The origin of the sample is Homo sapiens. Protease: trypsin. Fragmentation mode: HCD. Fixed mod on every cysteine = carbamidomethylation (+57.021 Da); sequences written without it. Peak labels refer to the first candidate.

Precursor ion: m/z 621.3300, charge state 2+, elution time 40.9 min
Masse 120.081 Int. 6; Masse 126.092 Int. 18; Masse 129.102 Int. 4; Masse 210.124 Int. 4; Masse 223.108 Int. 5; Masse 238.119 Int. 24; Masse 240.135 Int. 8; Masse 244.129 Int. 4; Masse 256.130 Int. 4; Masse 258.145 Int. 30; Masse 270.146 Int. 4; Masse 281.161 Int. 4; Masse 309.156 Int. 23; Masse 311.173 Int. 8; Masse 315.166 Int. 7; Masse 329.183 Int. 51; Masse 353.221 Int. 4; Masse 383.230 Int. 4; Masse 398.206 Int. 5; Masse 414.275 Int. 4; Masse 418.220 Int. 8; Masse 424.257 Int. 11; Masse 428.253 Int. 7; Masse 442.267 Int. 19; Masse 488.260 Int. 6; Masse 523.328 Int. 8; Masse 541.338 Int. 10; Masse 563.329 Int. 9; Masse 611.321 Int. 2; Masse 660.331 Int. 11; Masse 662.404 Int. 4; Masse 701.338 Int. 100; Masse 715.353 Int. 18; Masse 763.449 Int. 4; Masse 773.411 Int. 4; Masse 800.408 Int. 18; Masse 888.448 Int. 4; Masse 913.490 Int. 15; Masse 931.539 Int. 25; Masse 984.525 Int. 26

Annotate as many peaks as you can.
b2-H2O 240.135, b2 258.145, b3-H2O 311.173, b3 329.183, a4 414.275, y3 418.220, b4-H2O 424.257, b4 442.267, b5-H2O 523.328, b5 541.338, y6 701.338, y7 800.408, y8 913.490, y9 984.525

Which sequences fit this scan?
(ac)-SKALVPGEWGR
Probability correct: 90%
Next best: nothing close

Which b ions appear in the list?
b2, b3, b4 and b5.